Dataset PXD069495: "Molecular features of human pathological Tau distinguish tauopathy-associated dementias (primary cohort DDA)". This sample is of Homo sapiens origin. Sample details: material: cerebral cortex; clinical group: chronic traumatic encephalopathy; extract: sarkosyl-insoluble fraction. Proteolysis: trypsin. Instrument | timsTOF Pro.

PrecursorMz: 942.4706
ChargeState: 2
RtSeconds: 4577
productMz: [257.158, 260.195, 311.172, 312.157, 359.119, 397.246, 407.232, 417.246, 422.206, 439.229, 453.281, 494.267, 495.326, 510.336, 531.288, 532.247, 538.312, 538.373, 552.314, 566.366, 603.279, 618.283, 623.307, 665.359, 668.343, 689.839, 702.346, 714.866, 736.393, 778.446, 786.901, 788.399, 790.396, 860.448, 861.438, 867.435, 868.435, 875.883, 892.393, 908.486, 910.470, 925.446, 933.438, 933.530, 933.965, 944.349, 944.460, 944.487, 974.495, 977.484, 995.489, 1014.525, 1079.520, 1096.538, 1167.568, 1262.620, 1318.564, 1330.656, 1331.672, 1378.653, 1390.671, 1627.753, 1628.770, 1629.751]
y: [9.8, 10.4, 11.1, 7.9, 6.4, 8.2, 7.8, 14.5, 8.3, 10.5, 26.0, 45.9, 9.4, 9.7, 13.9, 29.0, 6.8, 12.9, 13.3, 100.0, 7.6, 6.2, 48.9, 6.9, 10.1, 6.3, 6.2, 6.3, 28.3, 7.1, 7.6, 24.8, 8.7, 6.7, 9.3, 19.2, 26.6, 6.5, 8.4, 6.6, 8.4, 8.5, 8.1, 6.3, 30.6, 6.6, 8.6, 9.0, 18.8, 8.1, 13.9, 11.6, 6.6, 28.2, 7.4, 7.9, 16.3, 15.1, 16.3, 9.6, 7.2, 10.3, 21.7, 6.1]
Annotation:
mz,ion
260.20,y2+ +IK
407.23,y3+ +M(+15.99)
494.27,y4+ +S
623.31,y5+ +E
736.39,y6+ +L
867.44,y7+ +M
995.49,y8+ +Q
1096.54,y9+ +T
1167.57,y10+ +A
1318.56,y11+ +C(+47.98)
1627.75,y14+ +PVI
257.16,b3+ +AGK
453.28,b5+ +PV
566.37,b6+ +I
788.40,b8+ +C(+47.98)A
1390.67,b13+
977.48,y8-H2O+
1079.52,y9-NH3+
538.37,a6+
910.47,prec-CH4SO++
933.97,prec-NH3++
532.25,int PVIC(+47.98)A
Assignment: AGKPVIC(+47.98)ATQMLESM(+15.99)IK
Assignment confidence: 90%
PTMs: trioxidation on C7 and oxidation on M15
Monoisotopic mass: 1882.9202 Da
Mass error: +3.4 ppm
Intensity explained: 55%
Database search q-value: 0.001
Precursor neutral mass: 1882.927 Da
Order not fixed by the main ion series: A1-K3, P4-V5, I16-K17